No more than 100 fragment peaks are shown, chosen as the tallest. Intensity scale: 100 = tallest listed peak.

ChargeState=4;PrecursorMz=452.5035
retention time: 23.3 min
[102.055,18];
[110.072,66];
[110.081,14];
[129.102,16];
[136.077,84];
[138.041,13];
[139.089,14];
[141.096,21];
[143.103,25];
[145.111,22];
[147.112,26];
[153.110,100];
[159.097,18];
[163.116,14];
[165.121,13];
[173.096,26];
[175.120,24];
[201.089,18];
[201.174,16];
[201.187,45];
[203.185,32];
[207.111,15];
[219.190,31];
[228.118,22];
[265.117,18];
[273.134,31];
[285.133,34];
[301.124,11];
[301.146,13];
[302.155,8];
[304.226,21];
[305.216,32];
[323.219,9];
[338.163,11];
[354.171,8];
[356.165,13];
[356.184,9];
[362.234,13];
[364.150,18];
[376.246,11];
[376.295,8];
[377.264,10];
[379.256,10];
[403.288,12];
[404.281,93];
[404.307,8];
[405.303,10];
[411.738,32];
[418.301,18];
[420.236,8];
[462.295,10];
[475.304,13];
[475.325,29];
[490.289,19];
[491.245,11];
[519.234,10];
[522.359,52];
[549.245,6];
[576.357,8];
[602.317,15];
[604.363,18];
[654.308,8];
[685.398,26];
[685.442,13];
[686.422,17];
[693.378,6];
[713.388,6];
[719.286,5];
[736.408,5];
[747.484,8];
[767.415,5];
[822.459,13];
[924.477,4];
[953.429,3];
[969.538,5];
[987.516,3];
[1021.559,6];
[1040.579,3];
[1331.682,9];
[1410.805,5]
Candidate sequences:
1) [iTRAQ8plex]-VAEYAFHYAK[iTRAQ8plex] (prob. 0.99)
Chemical formula: C72[13C]14H127N19[15N]2O21 | Precursor error: -4.2 ppm | Bonds covered: 7 of 9 | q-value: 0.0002 | Precursor neutral mass: 1805.985 Da
Marked peaks: y2 +AK[iTRAQ8plex] 522.359, y4 2+ +HY 411.738, y5 +F 969.538, y6 +A 1040.579, y7 2+ +Y 602.317, b1 +[iTRAQ8plex]-V 404.281, b2 +A 475.325, b3 +E 604.363, b4 +Y 767.415, a3 576.357, internal-AEY 364.150, internal-YAFH 519.234, imm. E 102.055, imm. H 110.072, imm. Y 136.077

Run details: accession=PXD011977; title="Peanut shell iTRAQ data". Sample from Arachis hypogaea. Conditions of this sample: run type: fraction series; material: shell; extract: high-pH reversed-phase peptide fraction; itraq channels: mixed treatment conditions. Proteins were digested with trypsin. Note that the instrument was TripleTOF 5600.